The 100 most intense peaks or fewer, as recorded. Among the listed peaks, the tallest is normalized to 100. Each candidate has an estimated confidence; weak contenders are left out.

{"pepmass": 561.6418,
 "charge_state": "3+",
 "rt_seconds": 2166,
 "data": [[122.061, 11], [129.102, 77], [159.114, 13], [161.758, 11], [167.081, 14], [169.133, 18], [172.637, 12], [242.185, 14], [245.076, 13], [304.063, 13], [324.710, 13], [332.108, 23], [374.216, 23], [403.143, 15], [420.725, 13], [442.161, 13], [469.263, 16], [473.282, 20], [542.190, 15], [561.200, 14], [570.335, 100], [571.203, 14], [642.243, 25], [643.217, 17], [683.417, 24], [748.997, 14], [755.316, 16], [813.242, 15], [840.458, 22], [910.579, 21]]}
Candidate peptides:
1) QESDEAIKVIPVAQR 90%
Formula: C72H123N21O25 | Theoretical neutral mass: 1681.8999 Da | Explained intensity: 54% | From protein: Osteopontin (Spp1, P08721) | Position in protein: 181-195 | Termini: one end was not made by the enzyme | Stretches of unproven order: Q1-I7, K8-V9, A13-R15
Fragment annotation:
- y5, 570.34
- b6-H2O, 642.24
- y6, 683.42
- internal-ESD, 332.11
- y3, 374.22
- y8, 910.58
- y4, 473.28
- b6-NH3, 643.22
- b7-H2O, 755.32
- internal-SDEA, 403.14
- b5-H2O, 571.20
- internal-IK, 242.19
- internal-DE, 245.08
- b4-H2O, 442.16

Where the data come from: This sample is of Rattus rattus origin. Recorded for this sample: material: limb bone; extract: acid-insoluble guanidine hydrochloride extract. Proteolysis: trypsin. MS/MS acquired on Q Exactive HF.